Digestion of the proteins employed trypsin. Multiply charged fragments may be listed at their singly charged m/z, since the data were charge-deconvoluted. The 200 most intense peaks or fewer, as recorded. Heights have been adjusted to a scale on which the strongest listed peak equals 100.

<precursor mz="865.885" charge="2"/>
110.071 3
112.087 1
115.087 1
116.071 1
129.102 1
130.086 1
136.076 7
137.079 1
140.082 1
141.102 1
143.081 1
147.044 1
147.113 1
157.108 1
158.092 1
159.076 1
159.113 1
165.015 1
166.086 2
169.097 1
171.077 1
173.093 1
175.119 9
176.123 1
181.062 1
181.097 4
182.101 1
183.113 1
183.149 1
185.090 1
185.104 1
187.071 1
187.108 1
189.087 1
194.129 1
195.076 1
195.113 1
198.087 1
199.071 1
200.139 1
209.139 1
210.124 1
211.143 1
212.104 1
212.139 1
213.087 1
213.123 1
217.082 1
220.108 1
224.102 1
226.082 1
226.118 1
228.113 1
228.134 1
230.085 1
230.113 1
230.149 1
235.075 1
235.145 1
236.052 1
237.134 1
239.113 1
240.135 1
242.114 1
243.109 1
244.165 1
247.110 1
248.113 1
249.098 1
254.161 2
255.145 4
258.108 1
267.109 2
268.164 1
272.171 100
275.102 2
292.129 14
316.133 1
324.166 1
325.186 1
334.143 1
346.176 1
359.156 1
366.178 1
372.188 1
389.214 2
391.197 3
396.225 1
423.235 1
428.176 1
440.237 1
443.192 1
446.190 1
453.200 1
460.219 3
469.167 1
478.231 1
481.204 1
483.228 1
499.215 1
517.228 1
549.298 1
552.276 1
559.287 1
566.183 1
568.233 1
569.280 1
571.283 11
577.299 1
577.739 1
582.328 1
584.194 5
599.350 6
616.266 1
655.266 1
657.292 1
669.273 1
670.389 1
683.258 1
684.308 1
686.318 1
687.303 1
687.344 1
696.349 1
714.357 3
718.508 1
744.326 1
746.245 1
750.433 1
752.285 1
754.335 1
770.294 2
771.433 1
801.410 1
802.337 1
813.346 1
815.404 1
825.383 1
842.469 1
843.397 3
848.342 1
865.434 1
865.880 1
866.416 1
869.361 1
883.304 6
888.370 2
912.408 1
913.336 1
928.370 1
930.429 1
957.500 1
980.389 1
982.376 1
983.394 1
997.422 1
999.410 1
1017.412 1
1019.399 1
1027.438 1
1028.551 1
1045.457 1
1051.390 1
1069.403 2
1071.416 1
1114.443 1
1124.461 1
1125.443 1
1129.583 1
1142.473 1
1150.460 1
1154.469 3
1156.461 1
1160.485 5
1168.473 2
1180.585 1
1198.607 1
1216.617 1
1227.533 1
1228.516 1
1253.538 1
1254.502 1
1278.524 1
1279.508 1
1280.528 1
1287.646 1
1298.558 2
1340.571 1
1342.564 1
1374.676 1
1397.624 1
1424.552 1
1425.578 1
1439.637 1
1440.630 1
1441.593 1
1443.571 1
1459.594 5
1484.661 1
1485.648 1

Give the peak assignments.
175.12 → y1 +R
272.17 → y2 +P
571.28 → y5 +PSD
888.37 → y8 +SDD
1017.41 → y9 +E
1154.47 → y10 +H
577.74 → y10 2+
1253.54 → y11 +V
1340.57 → y12 +S
1439.64 → y13 +V
292.13 → b2 +YQ
391.20 → b3 +V
478.23 → b4 +S
577.30 → b5 +V
714.36 → b6 +H
843.40 → b7 +E
930.43 → b8 +S
1045.46 → b9 +D
1160.49 → b10 +D
1459.59 → b13 +PSD
157.11 → y1-H2O
158.09 → y1-NH3
254.16 → y2-H2O
255.15 → y2-NH3
999.41 → y9-H2O
275.10 → b2-NH3
460.22 → b4-H2O
559.29 → b5-H2O
696.35 → b6-H2O
825.38 → b7-H2O
1027.44 → b9-H2O
1142.47 → b10-H2O
1441.59 → b13-H2O
549.30 → a5
815.40 → a7
865.88 → parent 2+
159.11 → internal-VS-CO
169.10 → internal-VS-H2O
185.09 → internal-PS
187.11 → internal-VS
189.09 → internal-ES-CO
199.07 → internal-ES-H2O
200.14 → internal-QV-CO
209.14 → internal-VH-CO
213.09 → internal-DP
217.08 → internal-ES
228.13 → internal-QV
237.13 → internal-VH
239.11 → internal-HE-CO
249.10 → internal-HE-H2O
267.11 → internal-HE
324.17 → internal-SVH
366.18 → internal-VHE
423.24 → internal-VSVH
469.17 → internal-HESD
110.07 → imm(H)
112.09 → imm(R-NH3)
136.08 → imm(Y)
137.08 → imm(Y) M+1
176.12 → y1 M+1
1440.63 → y13 M+1

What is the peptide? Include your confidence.
YQVSVHESDDPSDPR
P(correct): 0.99

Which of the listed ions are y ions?
y1, y2, y5, y8, y9, y10, y11, y12 and y13.